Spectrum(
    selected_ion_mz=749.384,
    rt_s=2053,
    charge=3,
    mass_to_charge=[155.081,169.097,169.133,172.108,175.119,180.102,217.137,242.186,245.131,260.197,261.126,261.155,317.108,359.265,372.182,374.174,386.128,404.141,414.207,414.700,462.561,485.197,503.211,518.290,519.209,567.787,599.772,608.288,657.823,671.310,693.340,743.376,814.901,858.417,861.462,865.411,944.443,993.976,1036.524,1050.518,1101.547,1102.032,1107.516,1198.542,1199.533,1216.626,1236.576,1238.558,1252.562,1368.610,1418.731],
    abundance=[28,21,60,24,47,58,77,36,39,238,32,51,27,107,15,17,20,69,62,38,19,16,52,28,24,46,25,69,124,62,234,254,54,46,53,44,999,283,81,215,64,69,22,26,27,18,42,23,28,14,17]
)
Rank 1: ARADREETTGGAVAVSGSGDVLK, probable, 90%
Modified residues: none | Elemental formula: C91H156N30O36 | Calculated monoisotopic mass: 2245.1299 Da | Matched intensity: 70% | Cleavages seen: 10 of 22 | Source protein: Bromodomain adjacent to zinc finger domain protein 2A (Baz2a, Q91YE5) | Position in protein: 513-535 | Organism: Mus musculus | Order taken from the database: A1-D4, R5-E7, T8-A12, V15-G17, G19-D20
Peaks accounted for:
- y2, 260.20
- y3, 359.27
- y9, 861.46
- b4, 414.21
- b7²⁺, 414.70
- b12²⁺, 608.29
- b13²⁺, 657.82
- b14²⁺, 693.34
- b17²⁺, 814.90
- b18²⁺, 858.42
- b20²⁺, 944.44
- b21²⁺, 993.98
- b22²⁺, 1050.52
- y2-H2O, 242.19
- b12-NH3, 1198.54
- b12-NH3²⁺, 599.77
- precursor-H2O³⁺, 743.38
- GSGD internal, 317.11

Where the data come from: Organism: Mus musculus. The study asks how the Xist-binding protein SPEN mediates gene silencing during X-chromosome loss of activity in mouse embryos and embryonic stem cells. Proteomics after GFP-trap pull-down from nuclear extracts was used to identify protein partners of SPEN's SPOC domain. Experimental condition: material: nuclear extract; extract: GFP-trap immunoprecipitate. The protease used was trypsin. Mass spectrometer Q Exactive HF-X, fragmentation HCD.